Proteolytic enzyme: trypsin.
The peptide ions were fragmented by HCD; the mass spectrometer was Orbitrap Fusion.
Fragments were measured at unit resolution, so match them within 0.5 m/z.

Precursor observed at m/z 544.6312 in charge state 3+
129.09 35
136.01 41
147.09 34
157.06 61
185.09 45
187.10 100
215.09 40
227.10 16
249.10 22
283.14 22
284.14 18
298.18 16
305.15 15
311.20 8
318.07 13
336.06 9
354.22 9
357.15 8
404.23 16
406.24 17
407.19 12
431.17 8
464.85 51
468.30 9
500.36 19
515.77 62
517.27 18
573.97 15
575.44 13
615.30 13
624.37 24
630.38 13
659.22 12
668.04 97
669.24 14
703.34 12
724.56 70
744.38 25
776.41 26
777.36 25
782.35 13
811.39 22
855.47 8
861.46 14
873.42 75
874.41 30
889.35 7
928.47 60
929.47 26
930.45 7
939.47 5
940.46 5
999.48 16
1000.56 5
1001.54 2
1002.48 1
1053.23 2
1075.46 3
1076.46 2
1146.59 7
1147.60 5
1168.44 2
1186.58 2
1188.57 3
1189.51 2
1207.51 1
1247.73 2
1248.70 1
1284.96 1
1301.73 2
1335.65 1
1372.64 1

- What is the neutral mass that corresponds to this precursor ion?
  It is 1630.872 Da, since (m/z − 1.00728) × 3 gives that value.

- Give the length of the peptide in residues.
  14 amino acid residues.

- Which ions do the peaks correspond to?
  y1 (147.09), y4 (575.44), y5 (703.34), y7 (928.47), y7++ (464.85), y8 (999.48), y8++ (500.36), y9 (1146.59), y9++ (573.97), y10 (1247.73), y10++ (624.37), y11++ (668.04), y12++ (724.56), y13+++ (515.77), b2 (185.09), b3 (298.18), b11 (1186.58), b12 (1372.64), y1-H2O (129.09), b5-H2O (468.30), b11-H2O (1168.44), a2 (157.06), a4 (357.15), b6-H2O or y10-H2O++ (615.30), y8 M+1 (1000.56), y9 M+1 (1147.60), y10 M+1 (1248.70)

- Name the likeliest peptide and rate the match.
  SPLSTFAPQKEWIK - 0.99

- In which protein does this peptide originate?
  Protocadherin 9 (Pcdh9, F8VPK8), residues 1156 to 1169.

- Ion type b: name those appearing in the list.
  b2, b3, b11 and b12.

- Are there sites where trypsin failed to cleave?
  The number of missed sites is 1: after K10.

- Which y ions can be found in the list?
  y1, y4, y5, y7, y8, y9, y10, y11, y12 and y13.